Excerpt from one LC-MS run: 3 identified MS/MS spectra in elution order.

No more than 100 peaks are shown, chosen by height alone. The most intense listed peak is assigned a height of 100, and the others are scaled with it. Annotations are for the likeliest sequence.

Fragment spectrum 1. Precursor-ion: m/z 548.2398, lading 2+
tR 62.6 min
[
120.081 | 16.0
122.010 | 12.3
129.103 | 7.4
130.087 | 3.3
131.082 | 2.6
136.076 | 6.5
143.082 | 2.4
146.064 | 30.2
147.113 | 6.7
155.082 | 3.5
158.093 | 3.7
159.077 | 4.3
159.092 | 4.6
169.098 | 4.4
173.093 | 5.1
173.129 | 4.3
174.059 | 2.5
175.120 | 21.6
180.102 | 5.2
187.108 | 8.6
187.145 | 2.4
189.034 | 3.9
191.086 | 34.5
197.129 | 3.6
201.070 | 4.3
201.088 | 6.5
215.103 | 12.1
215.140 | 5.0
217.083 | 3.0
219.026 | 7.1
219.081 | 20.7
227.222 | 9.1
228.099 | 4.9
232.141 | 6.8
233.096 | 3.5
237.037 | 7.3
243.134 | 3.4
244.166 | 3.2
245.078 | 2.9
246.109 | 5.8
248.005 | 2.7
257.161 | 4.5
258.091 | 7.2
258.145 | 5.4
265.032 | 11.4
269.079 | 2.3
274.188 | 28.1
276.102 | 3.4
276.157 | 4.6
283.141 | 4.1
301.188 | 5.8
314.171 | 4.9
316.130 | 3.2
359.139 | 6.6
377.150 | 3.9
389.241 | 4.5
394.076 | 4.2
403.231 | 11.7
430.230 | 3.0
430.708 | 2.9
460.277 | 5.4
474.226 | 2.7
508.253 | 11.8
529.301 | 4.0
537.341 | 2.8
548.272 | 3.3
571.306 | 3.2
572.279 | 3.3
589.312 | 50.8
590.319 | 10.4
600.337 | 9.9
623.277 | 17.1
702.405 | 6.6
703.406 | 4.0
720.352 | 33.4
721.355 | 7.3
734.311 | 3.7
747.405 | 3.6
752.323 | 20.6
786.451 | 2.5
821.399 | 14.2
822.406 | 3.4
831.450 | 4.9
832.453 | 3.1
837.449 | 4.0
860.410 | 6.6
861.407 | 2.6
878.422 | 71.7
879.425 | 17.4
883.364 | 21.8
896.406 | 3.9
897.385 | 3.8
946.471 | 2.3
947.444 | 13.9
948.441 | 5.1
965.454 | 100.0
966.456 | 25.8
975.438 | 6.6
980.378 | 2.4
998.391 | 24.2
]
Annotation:
mz,ion
147.113,y1
276.157,y2
389.241,y3
460.277,y4
702.405,y6
831.450,y7
946.471,y8
265.032,b2
394.076,b3
129.103,y1-H2O
130.087,y1-NH3
258.145,y2-H2O
571.306,y5-H2O
122.010,a1
237.037,a2
703.406,y6 M+1
832.453,y7 M+1
Top hit: C[+45.9877]DEIEALEK
Certainty: fairly confident
Precursor neutral mass: 1094.465 Da
Probably mixed in: VDMEDFEGR [z=2] - y1 175.120, b2 215.103, y2 232.141, y4 508.253, y5 623.277, y6 752.323, y7 883.364, y8 998.391

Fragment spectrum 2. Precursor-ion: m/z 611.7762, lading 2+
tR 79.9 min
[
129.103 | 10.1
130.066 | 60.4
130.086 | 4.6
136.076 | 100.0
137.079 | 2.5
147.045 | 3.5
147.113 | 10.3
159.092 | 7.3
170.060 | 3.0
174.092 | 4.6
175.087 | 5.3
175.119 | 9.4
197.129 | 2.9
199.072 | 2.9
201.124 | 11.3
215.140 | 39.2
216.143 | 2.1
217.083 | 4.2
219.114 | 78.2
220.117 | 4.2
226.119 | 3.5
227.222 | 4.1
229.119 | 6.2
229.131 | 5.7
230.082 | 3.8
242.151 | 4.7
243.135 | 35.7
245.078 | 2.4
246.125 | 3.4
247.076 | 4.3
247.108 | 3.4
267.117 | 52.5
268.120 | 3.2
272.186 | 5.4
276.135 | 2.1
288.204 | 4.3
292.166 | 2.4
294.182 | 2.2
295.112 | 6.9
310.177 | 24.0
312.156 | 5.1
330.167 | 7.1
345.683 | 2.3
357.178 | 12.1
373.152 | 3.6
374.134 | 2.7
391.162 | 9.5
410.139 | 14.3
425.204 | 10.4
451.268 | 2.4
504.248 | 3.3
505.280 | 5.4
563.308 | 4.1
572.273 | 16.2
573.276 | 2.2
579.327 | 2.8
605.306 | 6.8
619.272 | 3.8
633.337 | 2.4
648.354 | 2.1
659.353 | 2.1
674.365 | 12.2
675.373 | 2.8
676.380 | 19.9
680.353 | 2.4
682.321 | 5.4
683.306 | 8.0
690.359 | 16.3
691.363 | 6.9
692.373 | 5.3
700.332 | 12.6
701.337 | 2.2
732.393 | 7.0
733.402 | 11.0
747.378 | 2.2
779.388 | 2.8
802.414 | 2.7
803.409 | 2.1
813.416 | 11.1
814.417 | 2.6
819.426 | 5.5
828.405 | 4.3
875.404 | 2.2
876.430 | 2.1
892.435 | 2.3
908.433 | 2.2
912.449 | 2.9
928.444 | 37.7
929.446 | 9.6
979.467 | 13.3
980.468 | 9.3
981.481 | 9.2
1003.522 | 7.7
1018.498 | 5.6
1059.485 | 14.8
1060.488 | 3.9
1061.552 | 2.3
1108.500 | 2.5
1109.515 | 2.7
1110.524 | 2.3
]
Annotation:
mz,ion
147.113,y1
310.177,y2
425.204,y3
572.273,y4
700.332,y5
813.416,y6
928.444,y7
1059.485,y8
295.112,b2
410.139,b3
129.103,y1-H2O
130.086,y1-NH3
292.166,y2-H2O
682.321,y5-H2O
683.306,y5-NH3
267.117,a2
357.178,int. DIQ
391.162,int. QFD
504.248,int. DIQF
136.076,immonium Y
137.079,immonium Y M+1
268.120,a2 M+1
573.276,y4 M+1
701.337,y5 M+1
814.417,y6 M+1
929.446,y7 M+1
1060.488,y8 M+1
Top hit: YMDIQFDYK
Certainty: confident
Modified residues: none
Formula: C57H79N11O17S
Precursor error: +0.2 ppm
Explained intensity: 42%
Precursor neutral mass: 1221.538 Da
Residues whose order the peaks leave open: none

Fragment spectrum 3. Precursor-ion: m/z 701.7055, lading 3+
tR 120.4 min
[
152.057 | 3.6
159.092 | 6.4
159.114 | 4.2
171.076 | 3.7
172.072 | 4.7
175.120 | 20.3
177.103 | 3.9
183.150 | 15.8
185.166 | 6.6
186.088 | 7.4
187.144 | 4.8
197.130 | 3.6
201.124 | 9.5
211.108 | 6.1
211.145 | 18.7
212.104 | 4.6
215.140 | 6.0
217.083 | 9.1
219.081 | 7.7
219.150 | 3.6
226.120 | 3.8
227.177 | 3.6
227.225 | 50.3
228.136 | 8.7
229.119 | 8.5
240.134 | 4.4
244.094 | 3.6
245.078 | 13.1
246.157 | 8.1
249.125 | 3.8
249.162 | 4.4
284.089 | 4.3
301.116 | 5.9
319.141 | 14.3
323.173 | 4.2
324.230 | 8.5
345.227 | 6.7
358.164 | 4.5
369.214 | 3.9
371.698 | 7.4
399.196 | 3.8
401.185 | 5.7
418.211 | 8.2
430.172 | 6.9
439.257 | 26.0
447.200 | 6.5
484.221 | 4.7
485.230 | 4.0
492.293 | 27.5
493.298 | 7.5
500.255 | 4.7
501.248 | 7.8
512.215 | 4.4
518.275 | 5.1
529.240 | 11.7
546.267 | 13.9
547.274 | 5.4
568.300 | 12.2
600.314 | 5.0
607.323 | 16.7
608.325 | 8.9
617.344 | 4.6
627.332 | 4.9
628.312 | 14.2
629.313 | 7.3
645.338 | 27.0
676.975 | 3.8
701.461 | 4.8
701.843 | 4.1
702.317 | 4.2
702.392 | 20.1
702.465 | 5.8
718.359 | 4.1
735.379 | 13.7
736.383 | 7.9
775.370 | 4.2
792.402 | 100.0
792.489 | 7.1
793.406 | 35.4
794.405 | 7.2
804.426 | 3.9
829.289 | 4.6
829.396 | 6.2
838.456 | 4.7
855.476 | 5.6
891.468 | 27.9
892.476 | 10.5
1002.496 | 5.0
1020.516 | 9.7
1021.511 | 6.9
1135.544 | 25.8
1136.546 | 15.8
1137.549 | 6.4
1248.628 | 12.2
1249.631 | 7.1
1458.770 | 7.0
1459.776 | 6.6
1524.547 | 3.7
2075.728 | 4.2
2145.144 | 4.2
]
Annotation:
mz,ion
175.120,y1
246.157,y2
345.227,y3
492.293,y4
607.323,y5
735.379,y6
792.402,y7
891.468,y8
1020.516,y9
1135.544,y10
1248.628,y11
1458.770,y13
228.136,b2
399.196,b4
546.267,b5
645.338,b6
855.476,b8
718.359,y6-NH3
775.370,y7-NH3
1002.496,y9-H2O
211.108,b2-NH3
529.240,b5-NH3
627.332,b6-H2O
628.312,b6-NH3
838.456,b8-NH3
518.275,a5
617.344,a6
172.072,int. GN
183.150,int. PL-CO
186.088,int. QG
197.130,int. VP
201.124,int. LD-CO
211.145,int. PL
217.083,int. DE-CO
227.177,int. LL
229.119,int. LD
244.094,int. QD
245.078,int. DE
301.116,int. GQD
319.141,int. GNF
324.230,int. PLL
358.164,int. LDE
418.211,int. GNFV
439.257,int. PLLD
447.200,int. QGNF
568.300,int. PLLDE
493.298,y4 M+1
547.274,b5 M+1
608.325,y5 M+1
629.313,b6-NH3 M+1
736.383,y6 M+1
793.406,y7 M+1
794.405,y7 M+2
892.476,y8 M+1
1021.511,y9 M+1
1136.546,y10 M+1
1137.549,y10 M+2
1249.631,y11 M+1
1459.776,y13 M+1
Top hit: VQGNFVPLLDEVGQDFVAR
Certainty: confident
Modified residues: none
Formula: C95H147N25O29
Precursor error: +7.1 ppm
Explained intensity: 73%
Precursor neutral mass: 2102.095 Da
Residues whose order the peaks leave open: V1-Q2, G3-N4, P7-L8

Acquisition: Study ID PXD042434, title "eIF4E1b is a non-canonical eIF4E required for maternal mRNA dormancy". The biological source of the sample is Danio rerio. For digestion, trypsin was used. How were the ions fragmented? By HCD.